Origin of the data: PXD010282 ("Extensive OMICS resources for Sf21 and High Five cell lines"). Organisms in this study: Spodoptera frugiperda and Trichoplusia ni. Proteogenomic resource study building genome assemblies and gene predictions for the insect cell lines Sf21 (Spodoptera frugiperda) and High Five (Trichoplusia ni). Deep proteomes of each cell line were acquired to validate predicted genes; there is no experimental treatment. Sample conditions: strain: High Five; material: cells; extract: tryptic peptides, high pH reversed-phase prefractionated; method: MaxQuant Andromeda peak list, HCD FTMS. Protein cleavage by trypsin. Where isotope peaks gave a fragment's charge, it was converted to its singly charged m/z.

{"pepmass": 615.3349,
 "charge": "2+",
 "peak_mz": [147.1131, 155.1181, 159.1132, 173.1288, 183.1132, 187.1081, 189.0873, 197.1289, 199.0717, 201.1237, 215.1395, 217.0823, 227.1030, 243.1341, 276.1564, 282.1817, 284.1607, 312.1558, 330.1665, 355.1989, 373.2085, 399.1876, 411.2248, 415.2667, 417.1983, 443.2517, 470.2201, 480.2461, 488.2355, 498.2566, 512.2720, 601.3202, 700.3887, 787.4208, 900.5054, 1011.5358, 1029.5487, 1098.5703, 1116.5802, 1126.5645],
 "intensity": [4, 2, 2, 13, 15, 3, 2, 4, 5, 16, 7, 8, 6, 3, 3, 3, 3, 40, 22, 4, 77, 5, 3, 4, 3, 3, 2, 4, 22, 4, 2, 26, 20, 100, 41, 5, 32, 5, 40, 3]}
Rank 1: LSEISVIDPEK [99%]
Calculated monoisotopic mass: 1228.6551 Da | Share of listed intensity explained: 94% | From protein: U6 snRNA-associated Sm-like protein LSm2 (LOC113502616, A0A7E5WI98) | Protein positions: 40-50 | Neutral mass: 1228.655 Da
Fragment annotation: y1 at 147.11 | int SV-CO at 159.11 | a2 at 173.13 | b2-H2O at 183.11 | int SV at 187.11 | int SE-CO at 189.09 | int SE-H2O at 199.07 | b2 at 201.12 | int EI-CO at 215.14 | int SE at 217.08 | int PE at 227.10 | int EI at 243.13 | y2 at 276.16 | b3-H2O at 312.16 | b3 at 330.17 | y3-H2O at 355.20 | y3 at 373.21 | int SEIS at 417.20 | b4 at 443.25 | y4-H2O at 470.22 | y4 at 488.24 | b5-H2O at 512.27 | y5 at 601.32 | y6 at 700.39 | y7 at 787.42 | y8 at 900.51 | y9-H2O at 1011.54 | y9 at 1029.55 | y10-H2O at 1098.57 | y10 at 1116.58